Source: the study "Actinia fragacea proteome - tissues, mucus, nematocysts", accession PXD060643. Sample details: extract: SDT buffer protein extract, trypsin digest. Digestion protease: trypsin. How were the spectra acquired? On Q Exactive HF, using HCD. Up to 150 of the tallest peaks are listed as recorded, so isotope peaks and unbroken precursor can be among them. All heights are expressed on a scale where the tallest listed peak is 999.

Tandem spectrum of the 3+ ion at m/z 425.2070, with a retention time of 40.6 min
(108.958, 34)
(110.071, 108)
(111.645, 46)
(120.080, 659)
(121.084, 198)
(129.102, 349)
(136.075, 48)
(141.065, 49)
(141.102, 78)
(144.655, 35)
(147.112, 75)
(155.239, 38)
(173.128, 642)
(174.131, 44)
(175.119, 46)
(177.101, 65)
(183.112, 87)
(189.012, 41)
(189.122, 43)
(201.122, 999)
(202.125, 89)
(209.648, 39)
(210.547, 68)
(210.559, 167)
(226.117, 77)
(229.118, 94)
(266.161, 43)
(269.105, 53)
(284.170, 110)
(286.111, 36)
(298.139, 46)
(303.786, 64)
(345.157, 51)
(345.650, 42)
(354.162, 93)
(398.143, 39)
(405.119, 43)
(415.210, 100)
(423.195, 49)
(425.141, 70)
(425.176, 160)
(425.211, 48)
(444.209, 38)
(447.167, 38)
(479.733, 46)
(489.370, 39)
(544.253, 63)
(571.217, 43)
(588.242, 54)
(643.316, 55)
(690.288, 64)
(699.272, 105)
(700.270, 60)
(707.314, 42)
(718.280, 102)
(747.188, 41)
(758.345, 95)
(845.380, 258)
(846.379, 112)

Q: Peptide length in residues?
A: 11 residues in total.

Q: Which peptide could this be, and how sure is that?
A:
- DLSLSDVEMHK - 99%

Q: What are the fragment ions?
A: 201.12 a2+; 129.10 y1-H2O+; 845.38 y7+; 846.38 y7+ isotope; 284.17 y2+; 110.07 imm H; 415.21 y3+; 758.35 y6+; 229.12 b2+; 202.13 a2+ isotope; 147.11 y1+; 544.25 y4+; 643.32 y5+; 423.20 y7++; 479.73 y8++; 298.14 b3-H2O+; 266.16 y2-H2O+